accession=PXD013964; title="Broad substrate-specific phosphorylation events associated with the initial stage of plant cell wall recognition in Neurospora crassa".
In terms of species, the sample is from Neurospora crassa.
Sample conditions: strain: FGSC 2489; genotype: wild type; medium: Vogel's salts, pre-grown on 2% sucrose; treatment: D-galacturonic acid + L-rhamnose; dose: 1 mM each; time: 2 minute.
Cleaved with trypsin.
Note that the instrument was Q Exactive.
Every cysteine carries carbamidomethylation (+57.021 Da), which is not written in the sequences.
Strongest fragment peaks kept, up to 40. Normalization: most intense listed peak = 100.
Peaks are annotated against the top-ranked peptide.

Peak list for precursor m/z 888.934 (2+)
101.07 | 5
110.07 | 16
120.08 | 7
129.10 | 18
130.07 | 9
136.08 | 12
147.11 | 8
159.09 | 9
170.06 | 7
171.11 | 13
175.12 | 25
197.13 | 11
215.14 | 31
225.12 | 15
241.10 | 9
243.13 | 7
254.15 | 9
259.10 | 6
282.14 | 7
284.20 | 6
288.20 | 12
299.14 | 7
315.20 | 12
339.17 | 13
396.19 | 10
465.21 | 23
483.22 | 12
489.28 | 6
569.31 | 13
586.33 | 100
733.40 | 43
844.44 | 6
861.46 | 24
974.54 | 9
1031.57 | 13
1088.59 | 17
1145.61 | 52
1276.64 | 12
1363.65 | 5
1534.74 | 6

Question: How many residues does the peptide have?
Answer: Length: 18 residues.

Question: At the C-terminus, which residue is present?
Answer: Arginine, R.

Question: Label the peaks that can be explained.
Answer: 175.12 y1 +R; 288.20 y2 +L; 489.28 y4 +SN; 586.33 y5 +P; 733.40 y6 +F; 861.46 y7 +Q; 974.54 y8 +L; 1031.57 y9 +G; 1088.59 y10 +G; 1145.61 y11 +G; 1276.64 y12 +M; 1534.74 y16; 243.13 b2 +EL; 569.31 y5-NH3; 844.44 y7-NH3; 225.12 b2-H2O; 282.14 b3-H2O; 339.17 b4-H2O; 396.19 b5-H2O; 483.22 b6-H2O; 215.14 a2; 171.11 internal LG; 259.10 internal GGGS; 299.14 internal PSN; 101.07 immonium Q; 120.08 immonium F

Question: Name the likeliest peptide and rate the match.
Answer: ELGGGSMGGGLQFPSNLR, secure

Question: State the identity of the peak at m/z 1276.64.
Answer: The ion y12 gives the peak at m/z 1276.64; it corresponds to the last 12 residues (MGGGLQFPSNLR), charge 1+.

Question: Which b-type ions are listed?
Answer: b2.